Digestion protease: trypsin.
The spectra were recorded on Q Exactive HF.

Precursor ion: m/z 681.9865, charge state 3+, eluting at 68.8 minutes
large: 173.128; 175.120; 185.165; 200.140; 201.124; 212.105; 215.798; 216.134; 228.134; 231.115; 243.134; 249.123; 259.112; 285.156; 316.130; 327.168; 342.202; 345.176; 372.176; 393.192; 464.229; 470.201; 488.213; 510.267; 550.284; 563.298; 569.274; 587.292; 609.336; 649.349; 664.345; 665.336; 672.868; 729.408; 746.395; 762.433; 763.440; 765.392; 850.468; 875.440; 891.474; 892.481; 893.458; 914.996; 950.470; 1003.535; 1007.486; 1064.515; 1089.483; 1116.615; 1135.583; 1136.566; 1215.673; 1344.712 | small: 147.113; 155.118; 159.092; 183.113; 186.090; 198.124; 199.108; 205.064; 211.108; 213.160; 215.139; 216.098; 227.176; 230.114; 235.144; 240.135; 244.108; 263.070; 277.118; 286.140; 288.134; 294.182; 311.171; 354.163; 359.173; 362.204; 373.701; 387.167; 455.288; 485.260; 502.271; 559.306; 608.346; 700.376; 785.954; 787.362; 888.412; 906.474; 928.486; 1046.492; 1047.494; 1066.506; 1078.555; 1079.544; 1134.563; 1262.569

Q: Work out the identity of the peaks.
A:
- 175.120: y1+ +R
- 393.192: y3+ +SM
- 464.229: y4+ +A
- 563.298: y5+ +V
- 664.345: y6+ +T
- 765.392: y7+ +T
- 893.458: y8+ +Q
- 950.470: y9+ +G
- 1007.486: y10+ +G
- 1064.515: y11+ +G
- 277.118: b2+ +EF
- 875.440: y8-H2O+
- 1047.494: y11-NH3+
- 316.130: b3-H2O+
- 387.167: b4-H2O+
- 488.213: b5-H2O+
- 249.123: a2+
- 212.105: internal GAT-H2O
- 230.114: internal GAT

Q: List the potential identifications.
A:
* EFGATVIDM[+15.9949]GGGQTTVASMR (0.99)
Another precursor seems to contribute: NLGWEIVSTGGTK [z=2] - y1+ 147.113, b2+ 228.134, b3+ 285.156, y4+ 362.204, y6+ 550.284, y7+ 649.349, y8+ 762.433, y9+ 891.474